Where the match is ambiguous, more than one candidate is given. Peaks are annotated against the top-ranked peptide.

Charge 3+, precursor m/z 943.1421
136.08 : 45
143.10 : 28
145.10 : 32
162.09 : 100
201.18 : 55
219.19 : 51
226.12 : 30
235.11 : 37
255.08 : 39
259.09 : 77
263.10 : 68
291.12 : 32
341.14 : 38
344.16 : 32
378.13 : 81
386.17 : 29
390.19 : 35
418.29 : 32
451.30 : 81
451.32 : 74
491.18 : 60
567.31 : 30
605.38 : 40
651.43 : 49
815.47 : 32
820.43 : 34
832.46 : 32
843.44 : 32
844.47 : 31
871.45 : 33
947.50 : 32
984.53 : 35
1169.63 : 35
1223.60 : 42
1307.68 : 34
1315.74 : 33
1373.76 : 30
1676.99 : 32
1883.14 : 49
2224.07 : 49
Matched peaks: {"imm(Y)": 136.08, "y1": 451.32, "b4": 491.18, "y3": 651.43, "y8": 1169.63}
Peptide: [Acetyl]-ADFDLPQDSYFLGFDSSTQSLK[iTRAQ8plex]
P(correct): 60%
Measured neutral mass: 2826.404 Da

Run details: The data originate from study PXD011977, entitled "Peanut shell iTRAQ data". The sample is from Arachis hypogaea. Experimental condition: run type: fraction series; material: shell; extract: high-pH reversed-phase peptide fraction; itraq channels: mixed treatment conditions. Proteins were cut into peptides with trypsin. Analysis was carried out on TripleTOF 5600.